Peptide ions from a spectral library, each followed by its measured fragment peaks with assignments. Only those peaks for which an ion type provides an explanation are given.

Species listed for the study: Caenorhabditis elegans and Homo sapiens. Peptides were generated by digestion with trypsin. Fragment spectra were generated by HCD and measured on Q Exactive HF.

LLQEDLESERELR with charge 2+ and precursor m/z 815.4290
158.092 61 y1-NH3
175.119 777 y1
199.180 400 a2
215.139 65 int(LE-CO)
227.176 202 b2
242.151 116 int(LQ)
243.134 54 int(LE)
258.110 98 int(QE)
288.203 846 y2
355.234 133 b3
373.136 96 int(QED)
395.214 158 y6^2
417.246 122 y3
486.217 56 int(LQED)
516.278 999 y8^2
573.346 109 y4
573.793 280 y9^2
599.304 95 b5
693.338 73 y11-H2O^2
693.828 137 y11-NH3^2
702.344 213 y11^2
758.886 156 y12^2
772.393 200 y6-NH3
789.422 123 y6
806.421 239 parent-H2O^2
901.436 140 y7-NH3
1031.551 50 y8
1213.610 61 b10
1258.584 139 y10-NH3
1275.608 52 y10
1314.659 161 a11
1342.656 237 b11
1386.656 143 y11-NH3
1455.732 105 b12
How sure: 99%